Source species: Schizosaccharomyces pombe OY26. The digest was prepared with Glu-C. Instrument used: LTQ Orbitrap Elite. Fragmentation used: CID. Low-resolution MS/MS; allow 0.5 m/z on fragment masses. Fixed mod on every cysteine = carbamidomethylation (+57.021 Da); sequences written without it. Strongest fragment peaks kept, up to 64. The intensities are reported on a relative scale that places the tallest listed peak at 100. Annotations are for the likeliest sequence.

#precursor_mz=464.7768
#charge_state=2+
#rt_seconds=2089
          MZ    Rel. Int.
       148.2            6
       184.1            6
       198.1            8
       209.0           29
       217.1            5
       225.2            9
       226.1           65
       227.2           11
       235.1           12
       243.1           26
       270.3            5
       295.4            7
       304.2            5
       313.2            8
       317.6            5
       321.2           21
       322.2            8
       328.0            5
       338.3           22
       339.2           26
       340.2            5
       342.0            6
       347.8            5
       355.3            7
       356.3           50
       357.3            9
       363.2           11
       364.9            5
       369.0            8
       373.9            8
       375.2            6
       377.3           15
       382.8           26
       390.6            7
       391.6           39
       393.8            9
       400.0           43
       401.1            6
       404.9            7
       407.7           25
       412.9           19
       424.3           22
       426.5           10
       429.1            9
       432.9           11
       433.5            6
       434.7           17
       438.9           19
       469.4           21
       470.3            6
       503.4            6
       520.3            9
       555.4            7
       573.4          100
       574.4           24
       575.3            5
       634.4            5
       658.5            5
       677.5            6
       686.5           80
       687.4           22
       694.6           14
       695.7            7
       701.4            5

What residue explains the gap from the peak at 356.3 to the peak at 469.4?
The two peaks differ by 113.1; this matches leucine or isoleucine (L/I), residue mass 113.1.

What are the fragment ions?
m/z 148.2: y1
m/z 217.1: y2-H2O
m/z 225.2: b2-H2O
m/z 226.1: b2-NH3
m/z 235.1: y2
m/z 243.1: b2
m/z 338.3: b3-H2O
m/z 339.2: b3-NH3
m/z 356.3: b3
m/z 357.3: b3 isotope
m/z 363.2: y3
m/z 391.6: b7++
m/z 469.4: b4
m/z 470.3: b4 isotope
m/z 555.4: y5-H2O
m/z 573.4: y5
m/z 574.4: y5 isotope
m/z 677.5: b6-NH3
m/z 686.5: y6
m/z 687.4: y6 isotope
m/z 694.6: b6
m/z 695.7: b6 isotope

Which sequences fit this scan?
NKILPKSE
Chance of being right: 99%

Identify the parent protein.
Cytochrome b-c1 complex subunit 7 (qcr7, O74533), residues 80 to 87.

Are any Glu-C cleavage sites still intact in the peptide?
Zero.